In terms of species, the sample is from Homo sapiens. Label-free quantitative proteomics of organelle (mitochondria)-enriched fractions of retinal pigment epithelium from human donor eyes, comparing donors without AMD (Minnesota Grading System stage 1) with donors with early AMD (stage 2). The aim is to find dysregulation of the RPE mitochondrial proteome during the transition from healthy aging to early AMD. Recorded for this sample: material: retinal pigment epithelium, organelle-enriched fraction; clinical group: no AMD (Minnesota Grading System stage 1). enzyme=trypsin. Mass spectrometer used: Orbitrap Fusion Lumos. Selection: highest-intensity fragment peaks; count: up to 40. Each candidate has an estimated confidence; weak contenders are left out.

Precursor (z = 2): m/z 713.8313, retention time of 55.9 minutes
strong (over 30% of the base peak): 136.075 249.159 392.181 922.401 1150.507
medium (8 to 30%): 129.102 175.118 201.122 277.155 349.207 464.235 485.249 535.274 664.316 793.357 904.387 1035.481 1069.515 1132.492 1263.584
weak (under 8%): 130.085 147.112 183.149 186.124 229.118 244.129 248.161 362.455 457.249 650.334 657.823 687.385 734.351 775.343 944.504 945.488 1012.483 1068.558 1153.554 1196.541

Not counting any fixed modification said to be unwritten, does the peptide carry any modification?
The answer is no.

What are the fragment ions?
  147.112 y1 +K
  248.161 y2 +T
  349.207 y3 +T
  464.235 y4 +D
  535.274 y5 +A
  664.316 y6 +E
  793.357 y7 +E
  922.401 y8 +E
  1035.481 y9 +L
  1150.507 y10 +D
  1263.584 y11 +L
  277.155 b2 +YL
  392.181 b3 +D
  129.102 y1-H2O
  130.085 y1-NH3
  775.343 y7-H2O
  904.387 y8-H2O
  1132.492 y10-H2O
  249.159 a2
  201.122 int(LD-CO)
  229.118 int(LD)
  136.075 imm(Y)

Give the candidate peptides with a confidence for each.
YLDLEEEADTTK
Conf.: 99%
Competing matches: n/a

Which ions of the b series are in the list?
b2 and b3.

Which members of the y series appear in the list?
y1, y2, y3, y4, y5, y6, y7, y8, y9, y10 and y11.

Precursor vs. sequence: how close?
Compared with the calculated m/z (713.8328), the error amounts to -2.2 ppm.